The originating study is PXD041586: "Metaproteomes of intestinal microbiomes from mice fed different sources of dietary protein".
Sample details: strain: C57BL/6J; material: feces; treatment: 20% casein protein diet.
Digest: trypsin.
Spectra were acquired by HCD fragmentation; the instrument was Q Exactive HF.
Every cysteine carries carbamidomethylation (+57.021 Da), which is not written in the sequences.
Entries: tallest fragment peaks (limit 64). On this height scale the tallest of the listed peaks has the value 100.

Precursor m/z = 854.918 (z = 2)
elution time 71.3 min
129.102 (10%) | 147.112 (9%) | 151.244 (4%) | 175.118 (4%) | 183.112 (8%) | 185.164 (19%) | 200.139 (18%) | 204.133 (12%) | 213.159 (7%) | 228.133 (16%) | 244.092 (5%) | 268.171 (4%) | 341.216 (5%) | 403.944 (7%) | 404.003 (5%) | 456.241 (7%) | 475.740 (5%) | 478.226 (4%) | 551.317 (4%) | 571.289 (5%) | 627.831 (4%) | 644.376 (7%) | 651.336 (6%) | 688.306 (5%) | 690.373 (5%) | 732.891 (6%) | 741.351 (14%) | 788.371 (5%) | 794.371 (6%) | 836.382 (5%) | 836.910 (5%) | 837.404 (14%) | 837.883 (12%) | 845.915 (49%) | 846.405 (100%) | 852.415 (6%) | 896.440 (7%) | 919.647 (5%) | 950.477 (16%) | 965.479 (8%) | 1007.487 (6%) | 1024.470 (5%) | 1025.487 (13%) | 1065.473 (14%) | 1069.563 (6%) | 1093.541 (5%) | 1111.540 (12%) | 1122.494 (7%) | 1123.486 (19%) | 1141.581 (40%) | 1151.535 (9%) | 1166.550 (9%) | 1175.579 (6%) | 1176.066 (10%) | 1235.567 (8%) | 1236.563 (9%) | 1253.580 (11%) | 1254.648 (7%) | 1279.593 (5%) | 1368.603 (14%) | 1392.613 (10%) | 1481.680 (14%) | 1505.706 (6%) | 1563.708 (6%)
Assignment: QVIDCQLADVNNLGK with a sodium ion in place of a proton (+21.982 Da) (unlocalised), probable
Precursor neutral mass: 1707.821 Da
Peaks accounted for: 129.10 (y1-H2O) | 147.11 (y1) | 185.16 (int VI-CO) | 200.14 (a2) | 204.13 (y2) | 213.16 (int VI) | 228.13 (b2) | 341.22 (b3) | 456.24 (b4) | 644.38 (y6) | 741.35 (y13++) | 845.92 (precursor-H2O++) | 846.41 (precursor-NH3++) | 852.42 (y8) | 965.48 (y9) | 1065.47 (b9) | 1093.54 (y10) | 1235.57 (y11-H2O) | 1236.56 (y11-NH3) | 1253.58 (y11) | 1368.60 (y12) | 1392.61 (b12) | 1481.68 (y13) | 1505.71 (b13) | 1563.71 (y14-NH3)